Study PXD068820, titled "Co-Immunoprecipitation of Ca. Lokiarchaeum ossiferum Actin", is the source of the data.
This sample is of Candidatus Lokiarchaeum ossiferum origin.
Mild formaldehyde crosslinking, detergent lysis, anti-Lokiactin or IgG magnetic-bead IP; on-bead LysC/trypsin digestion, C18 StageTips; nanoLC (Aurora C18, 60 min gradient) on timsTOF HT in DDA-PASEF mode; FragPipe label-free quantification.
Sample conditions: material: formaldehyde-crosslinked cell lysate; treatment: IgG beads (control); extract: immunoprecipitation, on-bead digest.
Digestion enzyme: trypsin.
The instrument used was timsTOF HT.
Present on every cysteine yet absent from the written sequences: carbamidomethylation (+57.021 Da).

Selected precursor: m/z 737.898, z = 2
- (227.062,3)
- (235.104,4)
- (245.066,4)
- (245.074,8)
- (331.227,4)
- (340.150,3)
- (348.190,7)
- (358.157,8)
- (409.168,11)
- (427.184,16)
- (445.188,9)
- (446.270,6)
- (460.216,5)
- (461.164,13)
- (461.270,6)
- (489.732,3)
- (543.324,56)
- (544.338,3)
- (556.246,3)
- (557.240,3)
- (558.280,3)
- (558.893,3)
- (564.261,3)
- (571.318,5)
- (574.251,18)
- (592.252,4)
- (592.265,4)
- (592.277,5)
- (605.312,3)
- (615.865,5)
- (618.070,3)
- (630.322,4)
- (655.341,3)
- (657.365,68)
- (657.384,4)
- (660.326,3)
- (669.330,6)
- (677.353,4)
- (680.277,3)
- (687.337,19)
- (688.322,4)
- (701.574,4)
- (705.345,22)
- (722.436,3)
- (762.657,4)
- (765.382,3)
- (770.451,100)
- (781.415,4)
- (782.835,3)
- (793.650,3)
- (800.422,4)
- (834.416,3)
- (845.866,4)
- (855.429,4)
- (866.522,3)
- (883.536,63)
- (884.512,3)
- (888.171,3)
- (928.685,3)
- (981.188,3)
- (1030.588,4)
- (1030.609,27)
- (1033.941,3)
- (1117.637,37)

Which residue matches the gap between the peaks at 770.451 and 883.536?
The gap is 113.085, which matches leucine or isoleucine (L/I), residue mass 113.084.

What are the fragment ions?
y4 (446.270) | y5 +P (543.324) | y6 +N (657.365) | y7 +L (770.451) | y8 +L (883.536) | y9 +F (1030.609) | y10 +S (1117.637) | y11(2+) +I (615.865) | b2 +ED (245.074) | b3 +I (358.157) | b4 +S (445.188) | b5 +F (592.265) | b6 +L (705.345) | y8-17 (866.522) | b2-18 (227.062) | b3-18 (340.150) | b4-18 (427.184) | b5-18 (574.251) | b6-18 (687.337) | b7-18 (800.422) | a6 (677.353) | int. ISF (348.190)

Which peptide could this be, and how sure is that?
EDISFLLNPIASR (99%)

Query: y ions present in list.
y4, y5, y6, y7, y8, y9, y10 and y11.

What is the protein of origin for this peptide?
Acetate--CoA ligase [ADP-forming] II subunit alpha (NEF87_004163, A0ABY6HWH2), residues 354 to 366.